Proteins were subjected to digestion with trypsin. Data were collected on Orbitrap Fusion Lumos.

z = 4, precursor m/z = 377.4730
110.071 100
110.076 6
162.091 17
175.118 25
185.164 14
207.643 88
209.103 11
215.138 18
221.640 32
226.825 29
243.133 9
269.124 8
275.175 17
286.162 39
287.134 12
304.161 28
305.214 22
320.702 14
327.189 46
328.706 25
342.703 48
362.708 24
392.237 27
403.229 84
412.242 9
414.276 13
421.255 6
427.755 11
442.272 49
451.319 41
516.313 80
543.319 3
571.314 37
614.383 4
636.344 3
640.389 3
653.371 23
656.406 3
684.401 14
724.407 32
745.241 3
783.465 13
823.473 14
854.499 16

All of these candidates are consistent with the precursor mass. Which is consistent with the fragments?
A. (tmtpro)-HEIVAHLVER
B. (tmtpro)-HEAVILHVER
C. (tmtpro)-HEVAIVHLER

Answer: A

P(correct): 0.99
Fragment assignments: {"110.071": "immonium H", "175.118": "y(1)", "209.103": "AH internal", "215.138": "EI-CO internal", "221.640": "b(1)++", "243.133": "EI internal", "286.162": "b(2)++", "287.134": "y(2)-NH3", "304.161": "y(2)", "305.214": "cleaved tag", "327.189": "y(5)++", "342.703": "b(3)++", "362.708": "y(6)++", "392.237": "b(4)++", "403.229": "y(3)", "412.242": "y(7)++", "414.276": "a(1)", "421.255": "IVAH internal", "427.755": "b(5)++", "442.272": "b(1)", "516.313": "y(4)", "543.319": "a(2)", "571.314": "b(2)", "636.344": "y(5)-NH3", "653.371": "y(5)", "656.406": "a(3)", "684.401": "b(3)", "724.407": "y(6)", "783.465": "b(4)", "823.473": "y(7)", "854.499": "b(5)"}